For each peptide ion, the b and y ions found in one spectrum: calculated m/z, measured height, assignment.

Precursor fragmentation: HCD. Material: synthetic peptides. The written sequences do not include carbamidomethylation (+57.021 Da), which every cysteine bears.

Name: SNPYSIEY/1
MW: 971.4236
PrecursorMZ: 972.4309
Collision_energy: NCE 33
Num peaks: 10
182.081 5 y1+
202.082 100 b2+
299.135 68 b3+
311.124 12 y2+
462.198 32 b4+
511.240 7 y4+
549.230 22 b5+
662.314 6 b6+
771.356 43 y6+
791.357 7 b7+

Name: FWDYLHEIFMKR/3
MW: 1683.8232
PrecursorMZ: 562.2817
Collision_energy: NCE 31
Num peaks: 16
175.119 14 y1+
303.214 2 y2+
334.155 14 b2+
434.254 5 y3+
449.182 5 b3+
480.758 41 y7++
496.219 1 b7++
537.300 16 y8++
581.323 19 y4+
618.832 26 y9++
676.345 100 y10++
694.407 20 y5+
769.385 51 y11++
823.449 37 y6+
960.508 31 y7+
1073.592 6 y8+

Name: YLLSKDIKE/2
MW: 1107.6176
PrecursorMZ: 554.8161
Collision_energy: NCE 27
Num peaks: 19
148.060 11 y1+
276.155 14 y2+
277.155 76 b2+
389.239 38 y3+
390.239 14 b3+
416.742 29 y7++
417.242 8 b7++
473.284 22 y8++
477.271 3 b4+
481.289 14 b8++
504.266 6 y4+
605.366 3 b5+
632.361 9 y5+
719.393 47 y6+
720.393 57 b6+
832.477 100 y7+
833.477 51 b7+
945.562 7 y8+
961.572 6 b8+

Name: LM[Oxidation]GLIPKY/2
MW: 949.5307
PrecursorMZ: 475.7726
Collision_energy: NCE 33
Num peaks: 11
182.081 15 y1+
261.127 13 b2+
310.176 17 y2+
318.148 30 b3+
407.229 100 y3+
419.231 3 y7++
431.232 23 b4+
520.313 11 y4+
544.316 5 b5+
690.419 19 y6+
837.454 10 y7+

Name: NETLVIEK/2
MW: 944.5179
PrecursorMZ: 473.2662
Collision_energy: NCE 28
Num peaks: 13
147.113 15 y1+
244.093 33 b2+
276.155 27 y2+
301.200 2 y5++
345.140 5 b3+
351.723 2 y6++
389.239 52 y3+
458.225 2 b4+
488.308 39 y4+
557.293 2 b5+
601.392 42 y5+
702.440 100 y6+
831.482 12 y7+

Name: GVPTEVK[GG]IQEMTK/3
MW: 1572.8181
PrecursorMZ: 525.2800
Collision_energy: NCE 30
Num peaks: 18
147.113 16 y1+
157.097 22 b2+
248.160 11 y2+
318.655 3 y5++
375.197 3 y6++
379.201 11 y3+
496.266 9 y7++
508.244 24 y4+
545.800 10 y8++
610.321 3 y9++
636.302 38 y5+
660.845 12 y10++
709.371 100 y11++
749.386 32 y6+
991.524 15 y7+
1090.593 8 y8+
1219.635 9 y9+
1320.683 4 y10+

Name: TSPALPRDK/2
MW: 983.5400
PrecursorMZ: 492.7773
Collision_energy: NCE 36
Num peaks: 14
147.113 2 y1+
189.087 19 b2+
262.140 2 y2+
314.692 3 y5++
350.211 2 y6++
357.177 3 b4+
398.737 89 y7++
418.241 3 y3+
442.253 5 y8++
515.294 100 y4+
628.378 58 y5+
699.415 78 y6+
796.468 79 y7+
883.500 2 y8+

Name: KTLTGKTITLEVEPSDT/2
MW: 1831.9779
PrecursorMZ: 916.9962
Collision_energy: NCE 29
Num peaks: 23
120.066 1 y1+
230.150 2 b2+
235.092 4 y2+
322.124 6 y3+
343.234 2 b3+
419.177 100 y4+
444.282 2 b4+
501.303 2 b5+
548.220 8 y5+
593.856 5 b11++
629.398 8 b6+
643.390 4 b12++
707.911 8 b13++
730.446 2 b7+
756.438 2 b14++
776.331 1 y7+
843.530 7 b8+
857.467 5 b16++
944.578 4 b9+
1057.662 8 b10+
1186.704 10 b11+
1285.773 15 b12+
1414.815 42 b13+

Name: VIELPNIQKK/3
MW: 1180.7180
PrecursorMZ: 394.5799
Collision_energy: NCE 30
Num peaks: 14
147.113 15 y1+
213.160 11 b2+
275.208 9 y2+
342.202 9 b3+
364.227 88 y6++
403.266 11 y3+
420.769 15 y7++
485.290 4 y8++
516.350 11 y4+
541.832 5 y9++
630.393 21 y5+
727.446 100 y6+
840.530 17 y7+
969.573 8 y8+

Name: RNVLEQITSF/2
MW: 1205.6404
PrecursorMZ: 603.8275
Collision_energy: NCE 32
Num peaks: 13
166.086 61 y1+
253.118 55 y2+
306.677 9 b5++
354.166 7 y3+
370.220 11 b3+
370.706 10 b6++
477.772 17 b8++
483.304 27 b4+
612.346 42 b5+
740.405 100 b6+
853.489 51 b7+
954.537 38 b8+
1041.569 11 b9+

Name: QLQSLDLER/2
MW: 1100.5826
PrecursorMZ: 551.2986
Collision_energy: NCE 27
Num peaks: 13
175.119 16 y1+
242.150 26 b2+
304.162 11 y2+
370.208 8 b3+
417.246 30 y3+
430.727 6 y7++
457.241 2 b4+
487.269 7 y8++
532.273 74 y4+
645.357 34 y5+
732.389 100 y6+
860.447 75 y7+
973.531 13 y8+